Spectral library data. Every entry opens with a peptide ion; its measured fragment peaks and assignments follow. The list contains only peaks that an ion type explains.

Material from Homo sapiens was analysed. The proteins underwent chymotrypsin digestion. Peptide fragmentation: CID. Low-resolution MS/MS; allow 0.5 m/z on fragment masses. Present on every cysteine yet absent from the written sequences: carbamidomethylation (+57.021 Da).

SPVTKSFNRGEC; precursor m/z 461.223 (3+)
<157.1, 78> [a2]
<179.1, 50> [y1]
<185.1, 88> [b2]
<261.2, 116> [y4 2+]
<266.2, 26> [b3-H2O]
<284.2, 37> [b3]
<400.0, 32> [y10 3+]
<431.6, 28> [b8 2+]
<432.4, 654> [y11 3+]
<455.4, 72> [parent-H2O 3+]
<499.3, 49> [y8 2+]
<550.0, 382> [y9 2+]
<590.5, 49> [y10-H2O 2+]
<599.6, 999> [y10 2+]
<602.5, 159> [b11 2+]
<635.3, 25> [y5]
<648.0, 120> [y11 2+]
<869.5, 26> [y7]
Confidence: secure, 99%